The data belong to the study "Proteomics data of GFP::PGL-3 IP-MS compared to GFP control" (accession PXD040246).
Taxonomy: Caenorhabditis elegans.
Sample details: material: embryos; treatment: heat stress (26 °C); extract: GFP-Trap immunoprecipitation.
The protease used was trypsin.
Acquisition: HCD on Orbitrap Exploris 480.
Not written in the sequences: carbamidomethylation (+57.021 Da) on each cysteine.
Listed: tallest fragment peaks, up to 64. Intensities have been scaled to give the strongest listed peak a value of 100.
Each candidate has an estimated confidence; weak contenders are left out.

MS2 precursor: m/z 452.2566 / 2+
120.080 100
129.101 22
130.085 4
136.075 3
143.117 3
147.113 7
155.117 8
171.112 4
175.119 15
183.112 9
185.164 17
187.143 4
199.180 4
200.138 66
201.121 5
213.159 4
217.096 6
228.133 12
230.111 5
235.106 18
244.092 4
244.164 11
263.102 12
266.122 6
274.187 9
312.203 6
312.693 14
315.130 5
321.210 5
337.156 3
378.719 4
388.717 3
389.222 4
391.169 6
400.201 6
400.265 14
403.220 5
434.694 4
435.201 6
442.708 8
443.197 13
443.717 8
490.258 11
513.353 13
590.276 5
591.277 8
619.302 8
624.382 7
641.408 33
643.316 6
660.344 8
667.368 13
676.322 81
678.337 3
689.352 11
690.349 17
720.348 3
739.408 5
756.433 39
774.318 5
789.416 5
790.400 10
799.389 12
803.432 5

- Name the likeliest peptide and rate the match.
  1. FDQIRPK [0.99]

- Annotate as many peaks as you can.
  120.080: Imm-F
129.101: y1-18
130.085: y1-17
147.113: y1
235.106: a2
244.164: y2
263.102: b2
312.693: y5-17^2
321.210: y5^2
378.719: y6^2
400.265: y3
513.353: y4
624.382: y5-17
641.408: y5
643.316: b5-17
660.344: b5
739.408: y6-17
756.433: y6

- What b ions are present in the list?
  b2 and b5.